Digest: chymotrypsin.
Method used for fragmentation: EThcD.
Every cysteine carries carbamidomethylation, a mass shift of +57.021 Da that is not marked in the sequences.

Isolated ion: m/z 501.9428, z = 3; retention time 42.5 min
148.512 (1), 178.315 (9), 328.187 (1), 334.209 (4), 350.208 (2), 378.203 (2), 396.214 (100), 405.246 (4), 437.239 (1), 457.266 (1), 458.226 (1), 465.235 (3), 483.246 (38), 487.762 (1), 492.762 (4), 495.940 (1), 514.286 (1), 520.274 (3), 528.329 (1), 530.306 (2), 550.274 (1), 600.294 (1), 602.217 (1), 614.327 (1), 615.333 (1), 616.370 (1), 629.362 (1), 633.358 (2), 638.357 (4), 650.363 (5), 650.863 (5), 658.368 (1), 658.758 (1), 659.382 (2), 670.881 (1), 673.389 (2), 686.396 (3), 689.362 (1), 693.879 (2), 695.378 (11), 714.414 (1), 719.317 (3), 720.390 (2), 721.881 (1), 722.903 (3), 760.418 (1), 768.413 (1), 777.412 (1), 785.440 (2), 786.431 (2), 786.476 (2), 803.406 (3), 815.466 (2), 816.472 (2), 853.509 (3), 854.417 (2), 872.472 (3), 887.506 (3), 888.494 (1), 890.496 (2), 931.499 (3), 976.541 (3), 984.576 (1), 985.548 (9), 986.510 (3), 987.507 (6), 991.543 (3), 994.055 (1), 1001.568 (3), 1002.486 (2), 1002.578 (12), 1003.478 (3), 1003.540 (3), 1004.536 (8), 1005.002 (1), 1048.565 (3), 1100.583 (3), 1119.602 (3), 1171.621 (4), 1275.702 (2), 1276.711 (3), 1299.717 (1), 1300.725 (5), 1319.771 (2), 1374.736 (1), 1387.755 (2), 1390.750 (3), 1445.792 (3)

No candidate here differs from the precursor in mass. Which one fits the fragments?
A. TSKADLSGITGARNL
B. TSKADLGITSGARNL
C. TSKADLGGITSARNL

A (TSKADLSGITGARNL).

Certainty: confident, 99%
Peak identities: [(530.306, "y5"), (888.494, "y9"), (1001.568, "y10 +L"), (658.368, "y13^2 +KAD"), (457.266, "z4"), (514.286, "z5 +G"), (615.333, "z6 +T"), (785.440, "z8 +GI"), (872.472, "z9 +S"), (1100.583, "z11 +DL"), (1171.621, "z12 +A"), (1299.717, "z13 +K"), (650.363, "z13^2"), (693.879, "z14^2 +S"), (437.239, "b9^2"), (487.762, "b10^2 +T"), (334.209, "c3 +TSK"), (405.246, "c4 +A"), (520.274, "c5 +D"), (633.358, "c6 +L"), (720.390, "c7 +S"), (777.412, "c8 +G"), (890.496, "c9 +I"), (991.543, "c10 +T"), (1048.565, "c11 +G"), (1119.602, "c12 +A"), (1275.702, "c13 +R"), (638.357, "c13^2"), (695.378, "c14^2 +N"), (614.327, "y6-NH3"), (1300.725, "z13+H"), (1387.755, "z14+H"), (495.940, "precursor-H2O^3"), (650.863, "z13^2+i")]